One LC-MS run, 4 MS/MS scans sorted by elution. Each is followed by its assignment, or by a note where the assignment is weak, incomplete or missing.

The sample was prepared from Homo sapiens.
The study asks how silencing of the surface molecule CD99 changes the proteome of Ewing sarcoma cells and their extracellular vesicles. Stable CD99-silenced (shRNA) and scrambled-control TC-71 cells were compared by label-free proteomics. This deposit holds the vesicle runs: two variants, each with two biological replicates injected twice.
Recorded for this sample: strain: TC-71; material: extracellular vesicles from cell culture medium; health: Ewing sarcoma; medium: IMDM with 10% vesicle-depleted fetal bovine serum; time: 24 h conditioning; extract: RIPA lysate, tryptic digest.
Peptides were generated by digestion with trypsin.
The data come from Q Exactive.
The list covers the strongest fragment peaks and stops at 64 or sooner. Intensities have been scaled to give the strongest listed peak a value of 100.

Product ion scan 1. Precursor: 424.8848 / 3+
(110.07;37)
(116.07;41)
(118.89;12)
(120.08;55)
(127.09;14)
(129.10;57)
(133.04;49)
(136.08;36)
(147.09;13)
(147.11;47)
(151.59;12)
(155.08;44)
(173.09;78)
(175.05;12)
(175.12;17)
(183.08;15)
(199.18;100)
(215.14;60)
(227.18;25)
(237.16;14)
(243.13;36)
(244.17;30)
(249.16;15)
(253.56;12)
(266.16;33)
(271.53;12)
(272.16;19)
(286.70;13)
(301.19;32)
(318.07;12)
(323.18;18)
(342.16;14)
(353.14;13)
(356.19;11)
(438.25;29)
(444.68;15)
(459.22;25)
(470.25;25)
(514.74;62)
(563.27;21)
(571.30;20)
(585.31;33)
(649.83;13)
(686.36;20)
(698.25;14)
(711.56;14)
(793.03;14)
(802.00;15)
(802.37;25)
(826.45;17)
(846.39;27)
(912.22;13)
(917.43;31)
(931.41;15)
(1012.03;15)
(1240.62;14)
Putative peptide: LLEAC[+57.0215]TFH[+57.0215]KP (uncertain); LLEAC[+57.0215]TFHK[+57.0215]P (outside chance)
These differ only in where the modification sits.
Peak identities, taking the likeliest candidate: immonium H at 110.07, y1 at 116.07, immonium F at 120.08, immonium C(cam) at 133.04, a2 at 199.18, b2 at 227.18, y2 at 244.17, y3 at 438.25, y7 2+ at 459.22, int FH[+57.0215]K at 470.25, y8-H2O 2+ at 514.74, int TFH[+57.0215]K at 571.30, y4 at 585.31, y5 at 686.36, y6 at 846.39, y7 at 917.43

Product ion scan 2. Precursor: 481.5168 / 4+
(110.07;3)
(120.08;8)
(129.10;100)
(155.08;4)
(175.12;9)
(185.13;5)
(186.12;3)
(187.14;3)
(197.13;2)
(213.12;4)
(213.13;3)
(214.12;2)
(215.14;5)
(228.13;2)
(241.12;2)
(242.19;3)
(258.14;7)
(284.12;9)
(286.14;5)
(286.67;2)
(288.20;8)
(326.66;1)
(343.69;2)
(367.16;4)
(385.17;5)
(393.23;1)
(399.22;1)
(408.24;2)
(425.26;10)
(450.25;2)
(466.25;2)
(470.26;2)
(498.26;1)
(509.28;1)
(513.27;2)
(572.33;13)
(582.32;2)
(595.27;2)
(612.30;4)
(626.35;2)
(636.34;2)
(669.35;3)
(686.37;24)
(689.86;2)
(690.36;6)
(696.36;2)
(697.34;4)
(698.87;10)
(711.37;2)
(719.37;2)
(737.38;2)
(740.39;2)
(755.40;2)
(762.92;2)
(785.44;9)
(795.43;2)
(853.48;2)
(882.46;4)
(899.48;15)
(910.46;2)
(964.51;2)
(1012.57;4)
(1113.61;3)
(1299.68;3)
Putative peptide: [+57.0215]-VELKPGETLNVNFHLR (uncertain); VE[+57.0215]LKPGETLNVNFHLR (outside chance)
These differ only in where the modification sits.
Peak identities, taking the likeliest candidate: immonium H at 110.07, immonium F at 120.08, a1 at 129.10, int PG at 155.08, y1 at 175.12, int NV-CO at 186.12, int TL-CO at 187.14, int TL-H2O at 197.13, y3 2+ at 213.13, int NV at 214.12, int TL at 215.14, int LN at 228.13, int LK at 242.19, a2 at 258.14, int PGE at 284.12, b2 at 286.14, y4 2+ at 286.67, y2 at 288.20, y5 2+ at 343.69, int PGET at 385.17, y6 2+ at 393.23, b3 at 399.22, y3-NH3 at 408.24, y3 at 425.26, y7 2+ at 450.25, y12 3+ at 466.25, int PGETL at 498.26, y4 at 572.33, int PGETLN at 612.30, y5-NH3 at 669.35, y5 at 686.37, y12-H2O 2+ at 689.86, y12-NH3 2+ at 690.36, y12 2+ at 698.87, y13 2+ at 762.92, y6 at 785.44, y7-NH3 at 882.46, y7 at 899.48, y8 at 1012.57, y9 at 1113.61, y11 at 1299.68

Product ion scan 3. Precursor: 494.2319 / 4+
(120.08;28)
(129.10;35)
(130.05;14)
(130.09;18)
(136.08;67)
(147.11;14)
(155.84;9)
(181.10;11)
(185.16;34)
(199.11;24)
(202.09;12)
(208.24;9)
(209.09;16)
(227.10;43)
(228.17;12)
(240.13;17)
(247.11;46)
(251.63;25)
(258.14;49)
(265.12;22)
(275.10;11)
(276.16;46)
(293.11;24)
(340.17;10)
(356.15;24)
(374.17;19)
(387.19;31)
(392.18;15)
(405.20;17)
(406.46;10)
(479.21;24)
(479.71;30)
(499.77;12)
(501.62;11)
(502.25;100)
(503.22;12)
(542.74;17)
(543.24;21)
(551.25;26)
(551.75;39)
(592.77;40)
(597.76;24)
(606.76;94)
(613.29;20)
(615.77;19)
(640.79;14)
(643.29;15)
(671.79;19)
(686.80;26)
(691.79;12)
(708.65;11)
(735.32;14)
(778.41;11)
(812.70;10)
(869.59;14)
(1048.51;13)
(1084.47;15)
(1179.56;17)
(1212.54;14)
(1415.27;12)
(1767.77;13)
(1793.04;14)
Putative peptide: EYVLPSFEVQLEPEEK + a calcium ion in place of two protons (+37.947 Da) (site open) (probable)
Peak identities: immonium F at 120.08, y1-H2O at 129.10, y1-NH3 at 130.09, immonium Y at 136.08, y1 at 147.11, int EP-CO at 199.11, int EP-H2O at 209.09, int EP at 227.10, y4 2+ at 251.63, y2-H2O at 258.14, a2 at 265.12, b2-H2O at 275.10, y2 at 276.16, b2 at 293.11, int EPE at 356.15, b3-H2O at 374.17, y3-H2O at 387.19, b3 at 392.18, y3 at 405.20, y4 at 502.25, y5-H2O at 613.29, y10 2+ at 643.29, y11 2+ at 686.80, y12 2+ at 735.32, b9-H2O at 1084.47, b10-H2O at 1212.54

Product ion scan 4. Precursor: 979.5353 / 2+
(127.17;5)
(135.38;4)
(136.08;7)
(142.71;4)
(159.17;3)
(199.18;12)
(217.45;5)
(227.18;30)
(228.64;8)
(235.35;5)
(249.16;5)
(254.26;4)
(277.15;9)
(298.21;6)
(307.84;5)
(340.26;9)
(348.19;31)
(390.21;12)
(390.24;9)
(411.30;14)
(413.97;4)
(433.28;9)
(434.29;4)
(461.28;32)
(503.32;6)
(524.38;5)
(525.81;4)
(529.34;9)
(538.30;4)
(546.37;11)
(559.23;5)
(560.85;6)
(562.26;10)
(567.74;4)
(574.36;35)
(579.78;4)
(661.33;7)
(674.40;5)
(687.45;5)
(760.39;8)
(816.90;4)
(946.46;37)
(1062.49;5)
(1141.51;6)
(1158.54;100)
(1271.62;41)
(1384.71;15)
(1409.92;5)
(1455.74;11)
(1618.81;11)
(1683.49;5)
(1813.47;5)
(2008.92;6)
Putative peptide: unassigned